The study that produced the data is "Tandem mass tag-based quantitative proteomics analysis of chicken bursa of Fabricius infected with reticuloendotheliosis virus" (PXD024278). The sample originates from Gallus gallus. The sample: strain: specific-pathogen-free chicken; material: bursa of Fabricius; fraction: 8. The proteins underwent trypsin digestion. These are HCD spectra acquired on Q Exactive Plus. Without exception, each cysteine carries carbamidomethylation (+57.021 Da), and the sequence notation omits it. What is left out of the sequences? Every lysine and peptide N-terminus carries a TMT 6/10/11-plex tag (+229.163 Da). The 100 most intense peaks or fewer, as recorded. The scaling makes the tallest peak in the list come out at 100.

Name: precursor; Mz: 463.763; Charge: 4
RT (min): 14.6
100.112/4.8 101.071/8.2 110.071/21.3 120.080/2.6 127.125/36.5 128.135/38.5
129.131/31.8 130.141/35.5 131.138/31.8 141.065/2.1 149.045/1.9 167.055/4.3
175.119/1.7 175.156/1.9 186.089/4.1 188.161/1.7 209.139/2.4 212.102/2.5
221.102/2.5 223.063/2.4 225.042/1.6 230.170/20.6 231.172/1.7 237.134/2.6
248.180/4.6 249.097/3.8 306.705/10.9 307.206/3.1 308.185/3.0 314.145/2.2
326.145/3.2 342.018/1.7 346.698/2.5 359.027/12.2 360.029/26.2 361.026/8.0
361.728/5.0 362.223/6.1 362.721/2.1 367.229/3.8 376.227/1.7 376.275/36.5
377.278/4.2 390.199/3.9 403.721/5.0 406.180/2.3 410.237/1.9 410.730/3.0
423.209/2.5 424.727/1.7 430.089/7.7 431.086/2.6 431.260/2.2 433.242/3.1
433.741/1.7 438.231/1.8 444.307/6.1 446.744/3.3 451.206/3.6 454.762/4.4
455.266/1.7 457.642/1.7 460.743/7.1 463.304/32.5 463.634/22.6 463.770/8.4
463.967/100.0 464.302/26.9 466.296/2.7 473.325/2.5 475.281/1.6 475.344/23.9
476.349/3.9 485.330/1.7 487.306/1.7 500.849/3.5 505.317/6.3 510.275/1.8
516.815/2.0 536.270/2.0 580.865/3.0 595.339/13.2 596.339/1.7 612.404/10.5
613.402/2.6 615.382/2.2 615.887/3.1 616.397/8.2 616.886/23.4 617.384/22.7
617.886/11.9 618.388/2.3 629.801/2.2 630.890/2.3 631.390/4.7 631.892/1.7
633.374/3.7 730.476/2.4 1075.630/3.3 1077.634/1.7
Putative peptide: HVEPNNVSIQEK (confidence 0.99)
Modifications: only the fixed ones | Calculated mass: 1851.0256 Da | Matched intensity: 38% | Backbone bonds with an ion: 10 of 11 | Protein match: Hydroxyacylglutathione hydrolase, mitochondrial (HAGH, Q5ZI23) | Position in protein: 235-246 | Organism: Gallus gallus | Neutral mass: 1851.023 Da
Fragment matches:
| m/z | ion |
|---|---|
| 376.275 | y1+ |
| 505.317 | y2+ |
| 633.374 | y3+ |
| 367.229 | b1+ |
| 466.296 | b2+ |
| 595.339 | b3+ |
| 346.698 | b4++ |
| 403.721 | b5++ |
| 460.743 | b6++ |
| 510.275 | b7++ |
| 487.306 | y2-H2O+ |
| 308.185 | y3-H2O++ |
| 326.145 | internal PNN |
| 101.071 | imm. Q |
| 110.071 | imm. H |
| 230.170 | cleaved tag |
| 127.125 | reporter ion |
| 128.135 | reporter ion |
| 129.131 | reporter ion |
| 130.141 | reporter ion |
| 131.138 | reporter ion |
| 231.172 | cleaved tag M+1 |
| 377.278 | y1+ M+1 |
| 596.339 | b3+ M+1 |